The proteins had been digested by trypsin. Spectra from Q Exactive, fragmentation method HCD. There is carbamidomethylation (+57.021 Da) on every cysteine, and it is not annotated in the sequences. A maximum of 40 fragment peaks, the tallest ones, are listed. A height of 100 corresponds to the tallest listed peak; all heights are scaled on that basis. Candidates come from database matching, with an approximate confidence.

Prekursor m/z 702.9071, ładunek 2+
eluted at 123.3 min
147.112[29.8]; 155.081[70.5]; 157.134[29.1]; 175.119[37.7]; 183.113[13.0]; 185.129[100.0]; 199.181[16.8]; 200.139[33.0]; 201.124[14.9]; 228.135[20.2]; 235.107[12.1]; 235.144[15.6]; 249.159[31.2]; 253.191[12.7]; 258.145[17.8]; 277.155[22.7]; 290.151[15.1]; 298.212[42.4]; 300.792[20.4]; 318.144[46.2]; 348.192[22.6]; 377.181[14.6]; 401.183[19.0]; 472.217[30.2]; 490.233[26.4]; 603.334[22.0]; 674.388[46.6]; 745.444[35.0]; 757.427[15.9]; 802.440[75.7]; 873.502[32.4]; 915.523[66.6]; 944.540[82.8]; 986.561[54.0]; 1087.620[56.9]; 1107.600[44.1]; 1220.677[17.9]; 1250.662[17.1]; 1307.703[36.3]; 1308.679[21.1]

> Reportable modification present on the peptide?
Negative.

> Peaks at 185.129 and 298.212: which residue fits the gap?
The match is leucine or isoleucine (L/I): gap 113.083, residue mass 113.084.

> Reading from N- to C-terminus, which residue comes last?
Lysine, written K.

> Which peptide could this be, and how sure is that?
LALYAQATEALLK, probability 99%

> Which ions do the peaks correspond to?
147.112 = y1 +K; 745.444 = y7; 873.502 = y8 +Q; 944.540 = y9 +A; 1107.600 = y10 +Y; 1220.677 = y11 +L; 185.129 = b2 +LA; 298.212 = b3 +L; 157.134 = a2; 348.192 = internal-ALY

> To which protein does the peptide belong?
Nondiscriminating glutamyl-tRNA synthetase EARS2, mitochondrial (Ears2, M0RAI4), residues 121 to 133 (other genes whose proteins hold it: 1).

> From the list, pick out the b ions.
b2 and b3.